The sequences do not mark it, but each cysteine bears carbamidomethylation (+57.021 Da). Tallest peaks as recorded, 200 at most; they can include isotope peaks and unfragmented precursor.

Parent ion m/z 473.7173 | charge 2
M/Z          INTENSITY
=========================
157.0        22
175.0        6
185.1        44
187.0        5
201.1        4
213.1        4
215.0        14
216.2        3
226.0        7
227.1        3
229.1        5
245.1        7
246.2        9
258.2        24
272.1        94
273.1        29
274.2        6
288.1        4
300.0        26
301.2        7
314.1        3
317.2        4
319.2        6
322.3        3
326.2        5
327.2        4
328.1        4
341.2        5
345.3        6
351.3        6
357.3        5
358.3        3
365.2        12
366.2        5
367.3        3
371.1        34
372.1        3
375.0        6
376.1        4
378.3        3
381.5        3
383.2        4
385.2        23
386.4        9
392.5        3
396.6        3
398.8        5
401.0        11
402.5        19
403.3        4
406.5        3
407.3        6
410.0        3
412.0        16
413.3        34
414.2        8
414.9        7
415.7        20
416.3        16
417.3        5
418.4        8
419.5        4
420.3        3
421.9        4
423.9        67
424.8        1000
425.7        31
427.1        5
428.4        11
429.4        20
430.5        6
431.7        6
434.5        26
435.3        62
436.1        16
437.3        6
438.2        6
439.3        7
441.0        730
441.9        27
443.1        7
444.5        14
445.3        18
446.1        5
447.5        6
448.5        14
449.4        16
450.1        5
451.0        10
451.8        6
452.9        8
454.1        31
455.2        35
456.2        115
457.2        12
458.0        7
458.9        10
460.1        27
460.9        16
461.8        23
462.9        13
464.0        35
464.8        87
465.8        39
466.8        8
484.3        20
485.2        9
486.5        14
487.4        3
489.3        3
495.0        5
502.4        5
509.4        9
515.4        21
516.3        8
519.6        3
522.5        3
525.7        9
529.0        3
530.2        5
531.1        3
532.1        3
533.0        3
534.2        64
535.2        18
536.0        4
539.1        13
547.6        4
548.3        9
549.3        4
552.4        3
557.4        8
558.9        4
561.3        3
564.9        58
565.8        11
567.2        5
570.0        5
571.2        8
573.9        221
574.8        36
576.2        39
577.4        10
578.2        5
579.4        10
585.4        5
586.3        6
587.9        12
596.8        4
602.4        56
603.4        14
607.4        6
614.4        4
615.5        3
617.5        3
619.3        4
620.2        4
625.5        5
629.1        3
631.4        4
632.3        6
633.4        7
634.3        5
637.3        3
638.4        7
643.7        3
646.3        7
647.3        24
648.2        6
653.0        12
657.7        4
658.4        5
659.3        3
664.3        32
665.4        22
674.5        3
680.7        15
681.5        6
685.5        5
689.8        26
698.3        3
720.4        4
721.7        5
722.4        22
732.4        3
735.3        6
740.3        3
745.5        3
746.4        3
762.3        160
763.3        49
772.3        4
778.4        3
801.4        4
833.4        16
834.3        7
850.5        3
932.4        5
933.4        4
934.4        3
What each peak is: {"371.1": "y3 +GS[Phospho]K", "534.2": "y4 +Y", "647.3": "y5 +L", "762.3": "y6 +D", "185.1": "b2 +LA", "300.0": "b3 +D", "413.3": "b4 +L", "576.2": "b5 +Y", "273.1": "y3-H3PO4", "664.3": "y6-H3PO4", "157.0": "a2", "272.1": "a3", "385.2": "a4", "424.8": "parent-H3PO4^2+", "464.8": "parent-H2O^2+", "372.1": "y3 isotope", "414.2": "b4 isotope", "535.2": "y4 isotope", "577.4": "b5 isotope", "648.2": "y5 isotope", "763.3": "y6 isotope"}
Best candidate: LADLYGS[Phospho]K
ID confidence: 99%
Modifications: phosphorylation on S7
Elemental formula: C39H64N9O16P
Backbone bonds with an ion: 4 of 7
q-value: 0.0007
From protein: Cadherin-11 (Cdh11, P55288)
Protein's organism: Mus musculus
Precursor neutral mass: 945.420 Da
Order not fixed by the main ion series: L1-A2, G6-K8

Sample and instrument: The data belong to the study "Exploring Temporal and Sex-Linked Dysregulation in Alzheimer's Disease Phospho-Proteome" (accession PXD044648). Source species: Mus musculus. Conditions of this sample: material: hippocampus; time: 9 months of age; extract: TiO2-enriched phosphopeptides. The protease used was trypsin. MS2 spectra: CID, acquired on LTQ Orbitrap Elite. Fragment masses are of low resolution, good to about 0.5 m/z.